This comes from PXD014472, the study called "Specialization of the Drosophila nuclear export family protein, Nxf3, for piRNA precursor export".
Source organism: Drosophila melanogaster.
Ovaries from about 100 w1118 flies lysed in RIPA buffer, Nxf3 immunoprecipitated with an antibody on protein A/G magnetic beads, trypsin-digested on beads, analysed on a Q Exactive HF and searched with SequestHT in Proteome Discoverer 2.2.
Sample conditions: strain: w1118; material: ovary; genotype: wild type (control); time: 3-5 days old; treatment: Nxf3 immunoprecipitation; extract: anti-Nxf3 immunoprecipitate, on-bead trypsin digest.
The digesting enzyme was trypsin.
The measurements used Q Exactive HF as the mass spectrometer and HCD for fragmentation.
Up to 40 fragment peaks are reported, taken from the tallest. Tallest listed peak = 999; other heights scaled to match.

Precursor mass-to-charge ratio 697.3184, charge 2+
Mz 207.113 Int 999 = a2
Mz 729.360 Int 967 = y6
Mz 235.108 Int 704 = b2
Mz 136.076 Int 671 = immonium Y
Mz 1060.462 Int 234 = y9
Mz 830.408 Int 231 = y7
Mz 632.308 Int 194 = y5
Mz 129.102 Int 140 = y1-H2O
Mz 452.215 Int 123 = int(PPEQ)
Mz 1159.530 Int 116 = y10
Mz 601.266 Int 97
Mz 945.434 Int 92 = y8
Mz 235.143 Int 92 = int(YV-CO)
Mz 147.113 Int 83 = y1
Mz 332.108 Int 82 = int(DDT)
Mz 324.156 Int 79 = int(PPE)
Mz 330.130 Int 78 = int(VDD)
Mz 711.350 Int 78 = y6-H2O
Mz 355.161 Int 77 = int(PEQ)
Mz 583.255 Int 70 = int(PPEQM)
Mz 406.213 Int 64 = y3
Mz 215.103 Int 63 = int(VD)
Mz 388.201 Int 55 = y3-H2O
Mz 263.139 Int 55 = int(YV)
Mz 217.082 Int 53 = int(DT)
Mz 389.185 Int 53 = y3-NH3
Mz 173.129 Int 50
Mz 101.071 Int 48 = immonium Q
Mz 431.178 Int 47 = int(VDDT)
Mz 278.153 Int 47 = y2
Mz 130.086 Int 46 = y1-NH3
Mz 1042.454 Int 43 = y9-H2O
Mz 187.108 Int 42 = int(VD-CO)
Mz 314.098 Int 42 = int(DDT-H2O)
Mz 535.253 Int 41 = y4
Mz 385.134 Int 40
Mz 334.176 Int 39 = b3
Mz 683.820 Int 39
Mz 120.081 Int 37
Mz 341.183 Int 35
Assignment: AYVDDTPPEQMK
ID confidence: confident, 99%
Modified residues: none
Chemical formula: C60H92N14O22S
Monoisotopic mass: 1392.6231 Da
Mass error: -0.6 ppm
Bond coverage: 10 of 11
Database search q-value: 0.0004
Neutral mass: 1392.622 Da
Order not fixed by the main ion series: A1-Y2